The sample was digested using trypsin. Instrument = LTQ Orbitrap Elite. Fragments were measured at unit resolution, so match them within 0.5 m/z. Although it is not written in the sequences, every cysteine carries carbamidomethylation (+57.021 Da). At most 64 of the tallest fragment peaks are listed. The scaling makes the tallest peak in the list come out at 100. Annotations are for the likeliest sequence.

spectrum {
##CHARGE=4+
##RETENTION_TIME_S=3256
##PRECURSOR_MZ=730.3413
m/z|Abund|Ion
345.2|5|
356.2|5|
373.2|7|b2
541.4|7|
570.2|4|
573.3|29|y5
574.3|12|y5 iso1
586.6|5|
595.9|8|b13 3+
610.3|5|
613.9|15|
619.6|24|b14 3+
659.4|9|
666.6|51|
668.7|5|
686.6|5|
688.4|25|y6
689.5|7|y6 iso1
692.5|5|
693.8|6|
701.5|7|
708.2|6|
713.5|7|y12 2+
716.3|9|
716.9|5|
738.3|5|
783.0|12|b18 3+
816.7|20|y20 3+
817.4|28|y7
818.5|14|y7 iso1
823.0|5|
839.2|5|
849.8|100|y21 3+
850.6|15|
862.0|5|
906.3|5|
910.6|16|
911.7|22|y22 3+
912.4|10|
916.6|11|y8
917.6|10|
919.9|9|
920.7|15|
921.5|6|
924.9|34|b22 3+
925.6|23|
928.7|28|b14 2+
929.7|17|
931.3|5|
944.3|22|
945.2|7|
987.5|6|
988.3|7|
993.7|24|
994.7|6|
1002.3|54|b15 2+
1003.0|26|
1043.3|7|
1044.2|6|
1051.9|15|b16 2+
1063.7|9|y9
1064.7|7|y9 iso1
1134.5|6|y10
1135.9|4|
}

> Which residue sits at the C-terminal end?
It is lysine (K).

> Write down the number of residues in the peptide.
Number of residues: 23.

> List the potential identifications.
WWVNEEHEFVHQYAFVEDPEVTK
Probability: 0.99
Competing matches: none found